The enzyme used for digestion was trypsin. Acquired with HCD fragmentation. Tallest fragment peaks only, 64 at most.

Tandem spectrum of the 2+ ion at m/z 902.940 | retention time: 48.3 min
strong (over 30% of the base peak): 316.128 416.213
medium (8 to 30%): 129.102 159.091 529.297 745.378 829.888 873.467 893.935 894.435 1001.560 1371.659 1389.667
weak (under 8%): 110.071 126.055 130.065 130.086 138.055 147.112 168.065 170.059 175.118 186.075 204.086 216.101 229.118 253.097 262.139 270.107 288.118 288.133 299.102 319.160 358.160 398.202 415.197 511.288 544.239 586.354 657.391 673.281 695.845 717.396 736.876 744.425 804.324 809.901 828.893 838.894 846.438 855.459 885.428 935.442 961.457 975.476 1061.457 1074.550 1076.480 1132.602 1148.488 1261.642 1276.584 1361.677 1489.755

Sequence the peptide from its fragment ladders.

The precursor ion (m/z 902.940, charge 2+) has a neutral mass of 1803.865 Da.

y series (read from the C-terminus; start 19.018, water plus a proton):
y1 147.112: +128.094 = K
y2 262.139: +115.027 = D
y3 319.160: +57.021 = G
y4 416.213: +97.053 = P
y5 529.297: +113.084 = L/I
y6 657.391: +128.094 = K
y7 744.425: +87.034 = S
y8 873.467: +129.042 = E
y9 1001.560: +128.093 = K
y10 1132.602: +131.042 = M
y11 1261.642: +129.040 = E
y13 1489.755: +228.113 = possibly D + L/I, or E + V, or M + P (order not shown)
Last y ion to whole peptide (MH+): 315.12 = possibly E + W (order not shown)

b series, N-terminal end first, starting from the mass of a proton (1.007):
b2 316.128: +315.121 = possibly E + W (order not shown)
b3 415.197: +99.069 = V
b4 544.239: +129.042 = E
b5 673.281: +129.042 = E
b6 804.324: +131.043 = M
b8 1061.457: +257.133 = possibly A + W, or E + K, or R + T (order not shown)
b9 1148.488: +87.031 = S
b10 1276.584: +128.096 = K
b11 1389.667: +113.083 = L/I

These steps get as far as <315.121>VEEMKESKLPGDK, leaving the gaps open. Mass does not tell L from I, so L stands for either.

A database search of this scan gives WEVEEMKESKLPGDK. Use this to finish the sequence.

315.121 Da is WE, whose residues add up to 315.122.
Total: 1803.871 Da calculated, 1803.865 Da from the precursor.

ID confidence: 99%
Assignments: y4+ = 416.213, b2+ = 316.128, y13++ = 745.378, b11+ = 1389.667, prec-NH3++ = 894.435, y5+ = 529.297, b14++ = 829.888, y1-H2O+ = 129.102, y8+ = 873.467, prec-H2O++ = 893.935, immonium W = 159.091, b11-H2O+ = 1371.659, y9+ = 1001.560, int. PGD = 270.107, y7+ = 744.425, y10+ = 1132.602, y4-H2O+ = 398.202, b3+ = 415.197, a2+ = 288.133, y3+ = 319.160, b10+ = 1276.584, y1+ = 147.112, y11+ = 1261.642, y12++ = 695.845, y14++ = 809.901, b5+ = 673.281, y2+ = 262.139, b4+ = 544.239, b8+ = 1061.457, y13+ = 1489.755, int. EVE = 358.160, int. EV = 229.118, y6+ = 657.391, b6+ = 804.324, y5-H2O+ = 511.288, a11+ = 1361.677, b9+ = 1148.488, y8-H2O+ = 855.459, y1-NH3+ = 130.086